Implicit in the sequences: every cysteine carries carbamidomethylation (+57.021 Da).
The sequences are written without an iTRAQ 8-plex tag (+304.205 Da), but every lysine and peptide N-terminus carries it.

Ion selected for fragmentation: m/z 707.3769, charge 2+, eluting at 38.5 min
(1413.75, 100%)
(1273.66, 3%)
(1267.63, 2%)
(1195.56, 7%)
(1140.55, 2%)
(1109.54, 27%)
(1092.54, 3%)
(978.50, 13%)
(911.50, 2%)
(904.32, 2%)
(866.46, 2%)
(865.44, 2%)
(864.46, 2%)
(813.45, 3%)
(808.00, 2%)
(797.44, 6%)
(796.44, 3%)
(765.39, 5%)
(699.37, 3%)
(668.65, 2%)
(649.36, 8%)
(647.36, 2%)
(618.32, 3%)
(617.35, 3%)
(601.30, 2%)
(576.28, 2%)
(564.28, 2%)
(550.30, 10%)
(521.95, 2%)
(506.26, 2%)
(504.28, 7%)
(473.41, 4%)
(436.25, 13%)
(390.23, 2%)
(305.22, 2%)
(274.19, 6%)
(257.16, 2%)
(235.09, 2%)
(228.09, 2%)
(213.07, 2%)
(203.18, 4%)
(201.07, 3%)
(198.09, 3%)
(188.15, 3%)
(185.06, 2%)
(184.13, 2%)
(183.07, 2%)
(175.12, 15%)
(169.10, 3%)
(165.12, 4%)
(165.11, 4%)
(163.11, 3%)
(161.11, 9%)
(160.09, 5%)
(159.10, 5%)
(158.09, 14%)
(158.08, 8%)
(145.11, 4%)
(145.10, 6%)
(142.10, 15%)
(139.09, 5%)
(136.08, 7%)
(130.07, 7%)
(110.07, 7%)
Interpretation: MNVFNTEVR
Conf.: secure
Elemental formula: C54[13C]7H100N17[15N]O18S
Mass error: +0.3 ppm
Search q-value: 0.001
Measured neutral mass: 1412.739 Da
Order taken from the database: T6-E7
Fragment assignments:
mz,ion
1413.75,p
175.12,y1
158.09,y1-NH3
436.25,b1
978.50,y8
550.30,b2
649.36,b3
504.28,y4
274.19,y2
765.39,y6
796.44,b4
618.32,y5
1140.55,b7
864.46,y7
601.30,y5-NH3
257.16,y2-NH3

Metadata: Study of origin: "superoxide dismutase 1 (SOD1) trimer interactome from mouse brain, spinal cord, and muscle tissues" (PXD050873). Sample organism: Mus musculus. The study seeks proteins that bind SOD1 oligomers (trimers) in mouse tissues. Purified SOD1 proteins were coupled to magnetic beads and used as bait in pull-downs from wild-type mouse brain, spinal cord and skeletal muscle lysates, and bound proteins were identified by mass spectrometry; the runs here cover spinal cord and skeletal muscle pull-downs with two SOD1 mutant baits. Conditions of this sample: genotype: wild type; material: skeletal muscle; extract: bead-bound proteins from SOD1 pull-down. Proteins were cut into peptides with trypsin. Measured on 5800 TOF/TOF.